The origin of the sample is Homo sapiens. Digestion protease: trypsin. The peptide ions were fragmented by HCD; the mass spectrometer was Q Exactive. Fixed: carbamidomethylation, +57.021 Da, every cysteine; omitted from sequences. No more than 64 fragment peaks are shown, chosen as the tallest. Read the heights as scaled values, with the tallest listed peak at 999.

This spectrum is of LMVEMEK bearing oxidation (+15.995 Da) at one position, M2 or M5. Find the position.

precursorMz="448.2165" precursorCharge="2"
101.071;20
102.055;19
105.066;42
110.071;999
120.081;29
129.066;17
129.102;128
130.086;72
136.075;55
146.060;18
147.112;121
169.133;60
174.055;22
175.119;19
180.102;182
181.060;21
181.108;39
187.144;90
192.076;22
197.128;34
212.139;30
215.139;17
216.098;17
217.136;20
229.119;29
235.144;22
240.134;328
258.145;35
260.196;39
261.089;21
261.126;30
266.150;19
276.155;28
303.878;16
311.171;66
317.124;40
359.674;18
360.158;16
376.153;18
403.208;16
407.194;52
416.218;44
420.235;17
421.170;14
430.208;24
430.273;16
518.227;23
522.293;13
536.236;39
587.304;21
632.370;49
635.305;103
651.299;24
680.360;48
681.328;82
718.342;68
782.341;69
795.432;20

Placement on M2 fits y3 at 407.194, y4 at 536.236 and y5 at 635.305; placement on M5 does not. LM[Oxidation]VEMEK, with M2 as the site.

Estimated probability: 99%
Annotation: [(102.06, "E immonium"), (129.10, "y1-H2O"), (130.09, "y1-NH3"), (147.11, "y1"), (197.13, "b2-CH4SO"), (258.15, "y2-H2O"), (261.13, "b2"), (276.16, "y2"), (407.19, "y3"), (416.22, "precursor-CH4SO²⁺"), (518.23, "y4-H2O"), (536.24, "y4"), (635.31, "y5"), (718.34, "y6-CH4SO"), (782.34, "y6")]